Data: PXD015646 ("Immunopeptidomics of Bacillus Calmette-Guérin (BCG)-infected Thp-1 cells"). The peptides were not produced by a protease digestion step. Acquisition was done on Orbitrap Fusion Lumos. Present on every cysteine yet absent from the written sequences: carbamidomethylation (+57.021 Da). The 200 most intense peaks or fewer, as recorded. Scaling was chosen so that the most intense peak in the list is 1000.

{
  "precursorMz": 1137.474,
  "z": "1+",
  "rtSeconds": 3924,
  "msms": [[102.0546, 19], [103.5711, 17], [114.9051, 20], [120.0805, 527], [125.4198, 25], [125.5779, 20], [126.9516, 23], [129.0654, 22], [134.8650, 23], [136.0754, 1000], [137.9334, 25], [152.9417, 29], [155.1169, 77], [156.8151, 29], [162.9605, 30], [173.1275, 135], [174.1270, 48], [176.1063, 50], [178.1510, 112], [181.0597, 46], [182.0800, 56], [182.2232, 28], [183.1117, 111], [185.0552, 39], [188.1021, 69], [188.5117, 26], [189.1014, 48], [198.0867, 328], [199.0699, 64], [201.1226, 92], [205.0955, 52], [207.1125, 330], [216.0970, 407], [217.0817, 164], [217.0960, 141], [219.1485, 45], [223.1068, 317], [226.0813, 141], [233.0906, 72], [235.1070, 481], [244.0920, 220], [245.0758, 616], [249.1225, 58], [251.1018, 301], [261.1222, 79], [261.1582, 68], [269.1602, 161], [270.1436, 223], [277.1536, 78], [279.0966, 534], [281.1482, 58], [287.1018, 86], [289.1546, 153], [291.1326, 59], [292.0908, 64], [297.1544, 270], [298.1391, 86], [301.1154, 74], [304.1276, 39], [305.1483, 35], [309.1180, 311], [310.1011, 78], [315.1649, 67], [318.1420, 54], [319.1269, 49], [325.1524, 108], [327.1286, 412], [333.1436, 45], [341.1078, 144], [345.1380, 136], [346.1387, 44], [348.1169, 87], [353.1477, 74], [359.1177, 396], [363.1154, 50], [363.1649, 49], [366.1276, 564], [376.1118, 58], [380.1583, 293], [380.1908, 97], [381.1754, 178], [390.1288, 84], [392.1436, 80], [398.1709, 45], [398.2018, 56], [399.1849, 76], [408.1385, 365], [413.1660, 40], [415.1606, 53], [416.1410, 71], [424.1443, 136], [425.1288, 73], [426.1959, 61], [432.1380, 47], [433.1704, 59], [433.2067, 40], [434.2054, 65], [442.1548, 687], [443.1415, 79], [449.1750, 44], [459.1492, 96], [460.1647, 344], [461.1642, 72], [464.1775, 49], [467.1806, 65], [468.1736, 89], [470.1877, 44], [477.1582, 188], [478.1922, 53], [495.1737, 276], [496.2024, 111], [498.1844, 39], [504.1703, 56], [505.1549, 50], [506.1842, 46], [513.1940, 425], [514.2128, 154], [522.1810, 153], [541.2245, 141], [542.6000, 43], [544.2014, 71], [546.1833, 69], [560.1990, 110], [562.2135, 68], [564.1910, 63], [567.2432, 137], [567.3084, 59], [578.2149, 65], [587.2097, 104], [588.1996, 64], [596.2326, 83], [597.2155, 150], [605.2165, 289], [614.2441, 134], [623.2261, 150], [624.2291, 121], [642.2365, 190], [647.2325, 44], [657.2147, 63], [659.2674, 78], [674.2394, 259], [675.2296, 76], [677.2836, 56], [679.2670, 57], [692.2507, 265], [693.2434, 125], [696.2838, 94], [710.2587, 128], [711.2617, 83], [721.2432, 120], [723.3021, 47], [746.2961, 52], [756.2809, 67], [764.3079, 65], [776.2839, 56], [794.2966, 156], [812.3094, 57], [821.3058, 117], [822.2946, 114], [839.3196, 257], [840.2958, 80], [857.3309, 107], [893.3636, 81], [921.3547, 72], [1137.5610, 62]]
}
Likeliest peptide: FSYDENTVY
Est. probability: 99%
PTMs: none
Calculated monoisotopic mass: 1136.4662 Da
Protein: WD repeat-containing protein 91 (WDR91, A4D1P6)
Residues: 612-620
Fragment matches: Imm-E at 102.05, Imm-F at 120.08, Imm-Y at 136.08, y1 at 182.08, a2 at 207.11, b2 at 235.11, y2 at 281.15, b3 at 398.17, b4 at 513.19, a5 at 614.24, b5 at 642.24, b6 at 756.28, b7-H2O at 839.32, b7-NH3 at 840.30, b7 at 857.33